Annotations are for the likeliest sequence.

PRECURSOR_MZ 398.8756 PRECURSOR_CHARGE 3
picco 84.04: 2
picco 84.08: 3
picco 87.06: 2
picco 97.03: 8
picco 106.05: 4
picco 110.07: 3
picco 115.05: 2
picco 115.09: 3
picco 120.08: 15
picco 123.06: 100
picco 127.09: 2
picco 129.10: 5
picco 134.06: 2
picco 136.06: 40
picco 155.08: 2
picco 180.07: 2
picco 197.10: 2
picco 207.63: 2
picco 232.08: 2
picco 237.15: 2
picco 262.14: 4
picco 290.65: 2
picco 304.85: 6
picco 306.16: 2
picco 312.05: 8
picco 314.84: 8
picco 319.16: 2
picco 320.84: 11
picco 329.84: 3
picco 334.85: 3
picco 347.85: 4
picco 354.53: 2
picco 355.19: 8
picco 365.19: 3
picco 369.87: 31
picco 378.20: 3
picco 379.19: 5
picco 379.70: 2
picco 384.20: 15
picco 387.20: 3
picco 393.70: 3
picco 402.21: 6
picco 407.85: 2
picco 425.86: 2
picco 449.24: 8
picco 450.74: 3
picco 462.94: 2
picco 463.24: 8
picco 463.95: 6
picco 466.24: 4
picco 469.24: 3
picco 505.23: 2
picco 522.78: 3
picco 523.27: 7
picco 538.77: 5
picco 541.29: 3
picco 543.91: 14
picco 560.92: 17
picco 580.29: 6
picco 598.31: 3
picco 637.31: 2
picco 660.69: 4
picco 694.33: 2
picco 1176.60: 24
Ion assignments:
106.05,y1 +S
466.24,y4 +GRF
523.27,y5 +G
262.14,y5(2+)
580.29,y6 +G
290.65,y6(2+)
637.31,y7 +G
319.16,y7(2+)
694.33,y8 +G
469.24,y10(2+) +RS
207.63,b3(2+) +TRR
365.19,b8(2+)
393.70,b9(2+) +G
538.77,y11-NH3(2+)
541.29,b5-NH3
598.31,b6-NH3
463.24,b10-NH3(2+)
120.08,Imm-F
Possible peptides:
1. TRRSGGGGGRFS | very strong
Formula: C47H79N21O16; Theoretical neutral mass: 1193.6014 Da; Matched intensity: 17%; Bonds covered: 9 of 11; Protein's organism: Homo sapiens; Observed mass: 1193.605 Da; Stretches of unproven order: T1-R2, R10-F11

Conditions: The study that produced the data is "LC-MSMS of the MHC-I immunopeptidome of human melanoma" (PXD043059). Material from Homo sapiens was analysed. Sample conditions: extract: MHC class I immunoprecipitated peptides. A protease was not used on the sample before the peptides were measured. These spectra were measured on orbitrap.